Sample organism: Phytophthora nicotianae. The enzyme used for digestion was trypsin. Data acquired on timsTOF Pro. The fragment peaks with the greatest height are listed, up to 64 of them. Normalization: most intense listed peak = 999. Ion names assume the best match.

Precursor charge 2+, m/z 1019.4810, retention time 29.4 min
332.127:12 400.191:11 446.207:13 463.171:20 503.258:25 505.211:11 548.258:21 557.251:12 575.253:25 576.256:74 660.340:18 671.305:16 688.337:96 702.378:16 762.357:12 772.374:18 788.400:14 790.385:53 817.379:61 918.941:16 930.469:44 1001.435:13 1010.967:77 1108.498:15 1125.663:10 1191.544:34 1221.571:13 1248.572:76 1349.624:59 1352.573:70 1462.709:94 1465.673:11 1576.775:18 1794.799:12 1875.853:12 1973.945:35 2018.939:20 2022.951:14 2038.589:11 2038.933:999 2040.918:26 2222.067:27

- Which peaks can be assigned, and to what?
  b(3) (332.13); b(4) (463.17); y(4) (503.26); a(5) (548.26); b(5) (576.26); b(7)-18 (772.37); y(14)^2+ (788.40); b(7) (790.39); y(7) (817.38); y(8) (930.47); precursor-17^2+ (1010.97); b(10) (1108.50); y(10) (1191.54); b(11) (1221.57); y(11) (1248.57); y(12) (1349.62); y(13) (1462.71)

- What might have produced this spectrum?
  AMEMILTGNM[+15.9949]IDAQQAER
Confidence: confident, 99%